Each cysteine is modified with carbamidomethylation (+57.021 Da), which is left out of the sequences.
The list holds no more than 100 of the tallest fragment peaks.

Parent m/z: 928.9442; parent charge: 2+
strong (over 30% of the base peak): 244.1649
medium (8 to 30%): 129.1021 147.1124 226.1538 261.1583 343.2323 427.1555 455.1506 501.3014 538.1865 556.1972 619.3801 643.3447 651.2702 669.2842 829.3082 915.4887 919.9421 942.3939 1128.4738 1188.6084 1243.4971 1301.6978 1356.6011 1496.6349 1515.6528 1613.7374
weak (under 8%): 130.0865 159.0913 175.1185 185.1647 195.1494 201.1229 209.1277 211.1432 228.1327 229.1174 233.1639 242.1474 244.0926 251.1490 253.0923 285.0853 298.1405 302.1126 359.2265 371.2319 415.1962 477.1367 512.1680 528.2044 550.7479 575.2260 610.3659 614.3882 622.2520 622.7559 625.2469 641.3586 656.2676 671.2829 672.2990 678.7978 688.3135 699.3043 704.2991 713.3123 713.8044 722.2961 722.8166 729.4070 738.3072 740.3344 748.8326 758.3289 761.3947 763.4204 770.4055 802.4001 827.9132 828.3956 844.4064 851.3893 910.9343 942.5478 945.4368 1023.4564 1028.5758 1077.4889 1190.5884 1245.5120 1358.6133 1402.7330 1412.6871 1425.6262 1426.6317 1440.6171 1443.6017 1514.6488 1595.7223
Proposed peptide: SDDHTICLWDISAVPK (confident)
PTMs: only the fixed ones
Chemical formula: C81H125N21O27S
Calculated monoisotopic mass: 1855.8774 Da
Precursor error: -1.9 ppm
Bond coverage: 14 of 15
Residues the ladder does not order: S1-D2
Fragment matches:
244.1649: y2
556.1972: b5
1613.7374: b14
942.3939: b8
226.1538: y2-18
1243.4971: b10
651.2702: b6-18
129.1021: y1-18
147.1124: y1
455.1506: b4
919.9421: p-18(2+)
1188.6084: y10
1356.6011: b11
1515.6528: b13+i
427.1555: a4
538.1865: b5-18
669.2842: b6
1496.6349: b13-18
343.2323: y3
1128.4738: b9
1301.6978: y11
829.3082: b7
915.4887: y8
501.3014: y5
622.7559: b10(2+)+i
1402.7330: y12
1514.6488: b13
622.2520: b10(2+)
159.0913: Imm-W
713.3123: b12-18(2+)
201.1229: internal-IS
253.0923: internal-DH
729.4070: y7
1595.7223: b14-18
770.4055: y13(2+)
827.9132: y14(2+)
1028.5758: y9
614.3882: y6
748.8326: b13-18(2+)
575.2260: internal-CLWD
1426.6317: b12-18+i
1425.6262: b12-18
761.3947: y13-18(2+)
678.7978: b11(2+)
1443.6017: b12
302.1126: internal-WD
415.1962: internal-LWD
229.1174: internal-DI
528.2044: a5
130.0865: y1-17

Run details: Sample origin: Homo sapiens. Conditions of this sample: strain: K562; treatment: none (nuclear proteome); extract: nuclear extract, FASP digest; method: label-free, UPS2 spike-in. The fragmentation method was HCD.